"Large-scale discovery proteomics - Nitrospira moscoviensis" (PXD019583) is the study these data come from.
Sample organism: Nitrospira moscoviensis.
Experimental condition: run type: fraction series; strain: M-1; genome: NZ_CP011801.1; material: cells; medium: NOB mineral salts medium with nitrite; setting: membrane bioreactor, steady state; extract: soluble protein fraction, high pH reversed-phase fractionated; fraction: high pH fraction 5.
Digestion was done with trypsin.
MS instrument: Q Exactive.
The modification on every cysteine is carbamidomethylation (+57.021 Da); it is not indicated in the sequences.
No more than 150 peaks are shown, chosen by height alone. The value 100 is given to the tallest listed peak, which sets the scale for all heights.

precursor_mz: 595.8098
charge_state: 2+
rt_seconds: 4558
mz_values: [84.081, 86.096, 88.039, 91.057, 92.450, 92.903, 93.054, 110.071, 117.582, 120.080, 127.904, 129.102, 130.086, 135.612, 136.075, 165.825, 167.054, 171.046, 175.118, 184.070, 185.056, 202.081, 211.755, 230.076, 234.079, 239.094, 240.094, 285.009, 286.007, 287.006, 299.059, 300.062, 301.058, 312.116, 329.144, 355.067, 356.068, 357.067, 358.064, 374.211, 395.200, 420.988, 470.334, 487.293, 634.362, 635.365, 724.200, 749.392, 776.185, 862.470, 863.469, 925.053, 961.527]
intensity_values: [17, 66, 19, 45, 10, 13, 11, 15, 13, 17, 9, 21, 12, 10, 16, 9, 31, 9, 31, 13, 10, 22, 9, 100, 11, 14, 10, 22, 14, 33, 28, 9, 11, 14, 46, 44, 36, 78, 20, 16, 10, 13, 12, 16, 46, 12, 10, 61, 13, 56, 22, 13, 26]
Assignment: NDVLDFIAQR
Reliability: high, 99%
Alternative assignments: none close
Mods: none; Molecular formula: C52H83N15O17; Cleavages seen: 7 of 9; Protein match: Dihydrolipoamide acetyltransferase component of pyruvate dehydrogenase complex (NITMOv2_0058, A0A0K2G6E4); Location: 160-169; Organism: Nitrospira moscoviensis; Neutral mass: 1189.605 Da
Fragment matches:
b2: 230.076
immonium L/I: 86.096
y6: 749.392
y7: 862.470
b3: 329.144
y5: 634.362
y1: 175.118
a2: 202.081
y7+i: 863.469
immonium D: 88.039
immonium F: 120.080
y3: 374.211
y4: 487.293
b3-NH3: 312.116
y5+i: 635.365